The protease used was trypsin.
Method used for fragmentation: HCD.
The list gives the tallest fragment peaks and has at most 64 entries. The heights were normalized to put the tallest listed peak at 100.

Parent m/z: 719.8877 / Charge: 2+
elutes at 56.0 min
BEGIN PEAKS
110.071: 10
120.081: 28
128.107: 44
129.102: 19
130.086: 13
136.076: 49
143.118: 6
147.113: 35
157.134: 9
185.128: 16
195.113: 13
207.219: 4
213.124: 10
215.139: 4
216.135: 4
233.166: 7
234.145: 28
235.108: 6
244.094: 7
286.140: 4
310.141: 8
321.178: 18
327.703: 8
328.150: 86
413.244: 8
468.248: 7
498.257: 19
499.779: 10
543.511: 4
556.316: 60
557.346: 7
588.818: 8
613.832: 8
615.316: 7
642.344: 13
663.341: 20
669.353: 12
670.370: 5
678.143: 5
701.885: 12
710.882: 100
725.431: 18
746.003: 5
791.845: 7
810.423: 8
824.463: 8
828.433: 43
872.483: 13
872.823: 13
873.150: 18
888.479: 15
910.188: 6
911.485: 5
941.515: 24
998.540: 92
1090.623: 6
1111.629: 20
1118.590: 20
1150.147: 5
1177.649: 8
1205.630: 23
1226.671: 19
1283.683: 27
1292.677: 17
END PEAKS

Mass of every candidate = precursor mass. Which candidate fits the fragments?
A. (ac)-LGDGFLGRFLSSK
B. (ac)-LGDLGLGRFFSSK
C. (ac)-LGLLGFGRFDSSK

B, sequence (ac)-LGDLGLGRFFSSK.

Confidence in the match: 0.99
Fragment matches: 120.081 immonium F, 128.107 a(1), 129.102 y(1)-18, 130.086 y(1)-17, 147.113 y(1), 185.128 a(2), 195.113 b(2)-18, 213.124 b(2), 216.135 y(2)-18, 234.145 y(2), 235.108 internal FS, 286.140 internal GDL, 310.141 b(3)-18, 321.178 y(3), 328.150 b(3), 468.248 y(4), 498.257 b(5), 499.779 y(9)(2+), 556.316 y(10)(2+), 613.832 y(11)(2+), 615.316 y(5), 642.344 y(12)(2+), 710.882 p-18(2+), 810.423 y(7)-18, 824.463 b(8), 828.433 y(7), 941.515 y(8), 998.540 y(9), 1111.629 y(10), 1118.590 b(10), 1205.630 b(11), 1226.671 y(11), 1283.683 y(12), 1292.677 b(12)